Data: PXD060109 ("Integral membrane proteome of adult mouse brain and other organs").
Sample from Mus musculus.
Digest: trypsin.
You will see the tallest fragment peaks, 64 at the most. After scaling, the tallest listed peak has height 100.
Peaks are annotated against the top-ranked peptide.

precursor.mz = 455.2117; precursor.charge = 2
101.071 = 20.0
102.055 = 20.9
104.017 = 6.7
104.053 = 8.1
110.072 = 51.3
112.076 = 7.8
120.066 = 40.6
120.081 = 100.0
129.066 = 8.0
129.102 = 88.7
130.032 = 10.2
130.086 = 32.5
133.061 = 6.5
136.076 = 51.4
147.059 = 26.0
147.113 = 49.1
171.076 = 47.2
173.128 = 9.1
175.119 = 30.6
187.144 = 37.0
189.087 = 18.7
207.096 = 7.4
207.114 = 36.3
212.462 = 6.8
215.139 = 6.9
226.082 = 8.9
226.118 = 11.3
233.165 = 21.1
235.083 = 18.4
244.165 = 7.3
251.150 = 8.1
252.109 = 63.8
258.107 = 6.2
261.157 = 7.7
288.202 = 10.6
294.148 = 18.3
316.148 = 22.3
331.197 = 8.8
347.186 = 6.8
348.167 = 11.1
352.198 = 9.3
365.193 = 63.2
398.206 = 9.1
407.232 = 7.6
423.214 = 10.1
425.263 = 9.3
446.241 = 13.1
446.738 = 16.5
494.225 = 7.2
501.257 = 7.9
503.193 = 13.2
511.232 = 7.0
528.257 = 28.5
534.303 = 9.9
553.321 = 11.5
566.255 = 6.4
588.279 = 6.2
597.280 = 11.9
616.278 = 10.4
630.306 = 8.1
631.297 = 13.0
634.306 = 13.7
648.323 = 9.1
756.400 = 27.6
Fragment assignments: 104.053 (immonium M) | 110.072 (immonium H) | 129.102 (y1-H2O+) | 130.086 (y1-NH3+) | 147.113 (y1+) | 187.144 (a2+) | 215.139 (b2+) | 294.148 (y2+) | 352.198 (b3+) | 407.232 (y3+) | 423.214 (prec-CH4SO++) | 494.225 (y4-CH4SO+) | 503.193 (b4+) | 588.279 (a5+) | 616.278 (b5+)
What it could be:
  TLHC[Trioxidation]LM[Oxidation]K (favoured)